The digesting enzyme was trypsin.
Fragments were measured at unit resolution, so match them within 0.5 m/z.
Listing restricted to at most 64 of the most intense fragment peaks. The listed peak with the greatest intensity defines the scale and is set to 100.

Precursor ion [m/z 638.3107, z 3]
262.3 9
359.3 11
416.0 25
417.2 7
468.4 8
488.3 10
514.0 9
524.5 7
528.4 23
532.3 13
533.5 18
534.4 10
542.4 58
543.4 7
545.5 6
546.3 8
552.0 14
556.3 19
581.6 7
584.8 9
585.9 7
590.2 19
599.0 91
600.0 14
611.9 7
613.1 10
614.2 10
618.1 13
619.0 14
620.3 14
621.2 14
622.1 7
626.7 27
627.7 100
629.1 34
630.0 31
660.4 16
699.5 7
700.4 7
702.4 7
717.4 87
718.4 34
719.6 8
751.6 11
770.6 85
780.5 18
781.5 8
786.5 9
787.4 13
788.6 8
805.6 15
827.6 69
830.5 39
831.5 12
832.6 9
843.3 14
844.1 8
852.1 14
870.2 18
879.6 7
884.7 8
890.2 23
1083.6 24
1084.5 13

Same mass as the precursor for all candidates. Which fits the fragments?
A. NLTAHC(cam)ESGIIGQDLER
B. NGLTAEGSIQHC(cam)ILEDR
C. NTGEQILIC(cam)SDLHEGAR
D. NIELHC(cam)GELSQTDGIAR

NLTAHC(cam)ESGIIGQDLER, labeled A.

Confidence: 0.99
Fragment matches: 359.3 y6^2, 416.0 y7^2, 532.3 y4, 533.5 b10-H2O^2, 542.4 b10^2, 599.0 b11^2, 627.7 b12^2, 660.4 y5, 699.5 y6-H2O, 717.4 y6, 718.4 y6 isotope, 805.6 b15^2, 830.5 y7, 831.5 y7 isotope, 870.2 b16^2, 1083.6 b10, 1084.5 b10 isotope